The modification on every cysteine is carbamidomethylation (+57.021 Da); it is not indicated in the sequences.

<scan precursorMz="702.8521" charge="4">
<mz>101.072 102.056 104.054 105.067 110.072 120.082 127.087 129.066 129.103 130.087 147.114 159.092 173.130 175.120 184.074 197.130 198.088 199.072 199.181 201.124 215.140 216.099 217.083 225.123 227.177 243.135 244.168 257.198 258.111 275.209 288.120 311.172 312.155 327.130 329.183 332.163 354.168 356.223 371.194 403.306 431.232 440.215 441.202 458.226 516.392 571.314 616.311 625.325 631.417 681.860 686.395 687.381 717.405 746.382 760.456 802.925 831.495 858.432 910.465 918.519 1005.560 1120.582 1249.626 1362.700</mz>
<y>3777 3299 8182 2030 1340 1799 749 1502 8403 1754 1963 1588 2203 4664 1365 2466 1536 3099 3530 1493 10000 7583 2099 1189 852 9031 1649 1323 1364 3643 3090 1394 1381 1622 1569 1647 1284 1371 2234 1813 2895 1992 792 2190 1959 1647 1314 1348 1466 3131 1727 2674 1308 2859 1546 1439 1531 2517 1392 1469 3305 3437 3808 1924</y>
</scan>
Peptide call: IEQSLSEAMSQLEIEDSSAEDLKKK [0.99]
PTMs: none
Chemical formula: C117H198N30O47S
Monoisotopic mass: 2807.3746 Da
Error: +1.7 ppm
Explained intensity: 77%
Cleavages seen: 20 of 24
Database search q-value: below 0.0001
Protein: non-chaperonin molecular chaperone ATPase (hsp70-2, Q7RW06)
Location: 546-570
Organism: Neurospora crassa
Measured neutral mass: 2807.379 Da
Residues the ladder does not order: I1-E2, S6-A8, S10-Q11
Peaks accounted for: 147.114 = y(1), 275.209 = y(2), 403.306 = y(3), 516.392 = y(4), 631.417 = y(5), 760.456 = y(6), 831.495 = y(7), 918.519 = y(8), 1005.560 = y(9), 1120.582 = y(10), 1249.626 = y(11), 625.325 = y(11)^2+, 1362.700 = y(12), 681.860 = y(12)^2+, 746.382 = y(13)^2+, 802.925 = y(14)^2+, 910.465 = y(16)^2+, 243.135 = b(2), 371.194 = b(3), 458.226 = b(4), 571.314 = b(5), 858.432 = b(8), 129.103 = y(1)-18, 130.087 = y(1)-17, 257.198 = y(2)-18, 616.311 = y(11)-18^2+, 225.123 = b(2)-18, 354.168 = b(3)-17, 440.215 = b(4)-18, 441.202 = b(4)-17, 215.140 = a(2), 173.130 = SL-28 internal, 198.088 = QS-18 internal, 199.072 = SE-18 internal, 201.124 = SL internal, 216.099 = QS internal, 217.083 = SE internal, 258.111 = EQ internal, 288.120 = SEA internal, 311.172 = QSL-18 internal, 329.183 = QSL internal, 101.072 = imm Q, 102.056 = imm E, 104.054 = imm M

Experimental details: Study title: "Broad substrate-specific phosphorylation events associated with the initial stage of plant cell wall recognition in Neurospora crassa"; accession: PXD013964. Organism(s): Neurospora crassa. Digest: trypsin. Instrument for these spectra: Q Exactive.